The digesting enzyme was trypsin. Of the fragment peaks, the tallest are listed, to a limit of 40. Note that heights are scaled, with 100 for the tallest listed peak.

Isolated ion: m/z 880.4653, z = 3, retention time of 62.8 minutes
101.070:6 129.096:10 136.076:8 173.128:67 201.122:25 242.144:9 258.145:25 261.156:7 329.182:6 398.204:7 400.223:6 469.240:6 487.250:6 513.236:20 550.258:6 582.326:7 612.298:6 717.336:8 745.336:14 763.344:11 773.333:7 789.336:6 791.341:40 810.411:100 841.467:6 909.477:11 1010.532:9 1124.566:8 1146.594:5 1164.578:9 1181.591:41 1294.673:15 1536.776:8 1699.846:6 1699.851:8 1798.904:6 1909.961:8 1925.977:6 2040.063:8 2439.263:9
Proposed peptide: SLGASALLQVYNQIGNTVPTVHDNK
Assignment confidence: near certain, 99%
Lower-ranked matches: none close
Monoisotopic mass: 2638.3715 Da | Mass error: +1.0 ppm | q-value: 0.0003 | Observed mass: 2638.374 Da | Residues whose order the peaks leave open: S1-L2, S5-A6, L8-Q9, N12-Q13, P19-V21, H22-D23, N24-K25
What each peak is: imm. Q (101.070) | imm. Y (136.076) | a2 (173.128) | b2 (201.122) | b3 (258.145) | y2 (261.156) | b4 (329.182) | b5-H2O (398.204) | b6-H2O (469.240) | b6 (487.250) | y4 (513.236) | internal-PTVHD (550.258) | b7-H2O (582.326) | y7 (810.411) | y8 (909.477) | y9 (1010.532) | y10 (1124.566) | y11 (1181.591) | y12 (1294.673) | y14 (1536.776) | y15 (1699.846) | y16 (1798.904) | y18 (2040.063) | y23 (2439.263)